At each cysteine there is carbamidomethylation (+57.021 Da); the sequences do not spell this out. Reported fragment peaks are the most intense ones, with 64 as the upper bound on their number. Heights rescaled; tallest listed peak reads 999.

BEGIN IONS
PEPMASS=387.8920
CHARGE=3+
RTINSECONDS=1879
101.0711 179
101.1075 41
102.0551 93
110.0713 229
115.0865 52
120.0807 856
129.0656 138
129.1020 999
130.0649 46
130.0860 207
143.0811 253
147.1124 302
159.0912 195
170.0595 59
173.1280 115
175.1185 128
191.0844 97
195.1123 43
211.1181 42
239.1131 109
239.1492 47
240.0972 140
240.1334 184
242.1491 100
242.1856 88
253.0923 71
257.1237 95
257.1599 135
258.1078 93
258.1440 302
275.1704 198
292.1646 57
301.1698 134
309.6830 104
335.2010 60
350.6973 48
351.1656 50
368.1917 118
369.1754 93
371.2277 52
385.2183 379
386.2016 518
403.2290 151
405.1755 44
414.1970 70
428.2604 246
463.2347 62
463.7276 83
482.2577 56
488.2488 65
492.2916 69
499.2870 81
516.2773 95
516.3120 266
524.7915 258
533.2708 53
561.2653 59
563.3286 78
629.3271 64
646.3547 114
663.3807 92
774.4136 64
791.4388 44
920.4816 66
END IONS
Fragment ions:
147.1124  y1
275.1704  y2
403.2290  y3
516.3120  y4
663.3807  y5
791.4388  y6
920.4816  y7
524.7915  y8^2
242.1856  b2
371.2277  b3
499.2870  b4
646.3547  b5
129.1020  y1-18
130.0860  y1-17
257.1599  y2-18
258.1440  y2-17
385.2183  y3-18
386.2016  y3-17
774.4136  y6-17
516.2773  y8-17^2
482.2577  b4-17
629.3271  b5-17
240.0972  int. EQ-18
242.1491  int. LQ
257.1237  int. QQ
258.1078  int. EQ
405.1755  int. EQF
533.2708  int. KEQF
101.0711  imm Q
101.1075  imm K
102.0551  imm E
120.0807  imm F
First choice: IKEQFLQQK
Estimated probability: 99%
Next best: -
Mods: none; Precursor mass error: -1.0 ppm; Stretches of unproven order: none

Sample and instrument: Sample species: Homo sapiens. Experimental condition: method: strong cation exchange fractionation; extract: strong cation exchange peptide fraction; fraction: SCX fraction X. For digestion, trypsin was used. Fragmentation by HCD.